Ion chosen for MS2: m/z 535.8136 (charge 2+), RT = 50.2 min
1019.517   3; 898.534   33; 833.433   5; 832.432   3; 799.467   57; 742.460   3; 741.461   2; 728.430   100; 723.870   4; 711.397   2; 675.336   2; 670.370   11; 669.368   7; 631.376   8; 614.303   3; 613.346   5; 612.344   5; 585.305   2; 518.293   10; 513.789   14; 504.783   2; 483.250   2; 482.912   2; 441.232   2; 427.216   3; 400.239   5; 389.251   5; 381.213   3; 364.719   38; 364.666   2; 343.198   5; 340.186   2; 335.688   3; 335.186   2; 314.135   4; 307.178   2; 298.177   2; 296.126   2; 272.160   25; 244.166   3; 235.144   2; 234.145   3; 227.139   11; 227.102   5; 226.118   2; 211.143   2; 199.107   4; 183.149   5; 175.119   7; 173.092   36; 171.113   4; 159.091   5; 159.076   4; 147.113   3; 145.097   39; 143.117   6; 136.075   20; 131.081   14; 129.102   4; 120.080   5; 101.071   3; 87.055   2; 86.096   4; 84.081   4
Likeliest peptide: TAVAPLETIR
Confidence: firm
Could also be: nothing close
Elemental formula: C47H83N13O15
Calculated monoisotopic mass: 1069.6132 Da
Bonds covered: 7 of 9
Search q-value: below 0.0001
Source protein: Adenine nucleotide transporter bt1 (KIW84_060801, A0A9D4W3W1)
Taxon: Pisum sativum
Labelled peaks: y1 at 175.119 | y3 at 389.251 | y4 at 518.293 | y5 at 631.376 | y6 at 728.430 | y6 2+ at 364.719 | y7 at 799.467 | y7 2+ at 400.239 | y8 at 898.534 | b2 at 173.092 | b3 at 272.160 | b4 at 343.198 | y6-NH3 at 711.397 | a2 at 145.097 | a3 at 244.166 | int AV-CO at 143.117 | int AV at 171.113 | int PL-CO at 183.149 | int PL at 211.143 | int PLE at 340.186 | int PLET at 441.232 | immonium L/I at 86.096

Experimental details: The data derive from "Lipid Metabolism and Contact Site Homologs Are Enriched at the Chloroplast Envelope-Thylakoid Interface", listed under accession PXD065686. Sample species: Lathyrus oleraceus. Conditions of this sample: material: chloroplast membrane fraction; extract: sucrose gradient membrane fraction, in-gel tryptic digest. Protease: trypsin. Data were collected on Orbitrap Eclipse.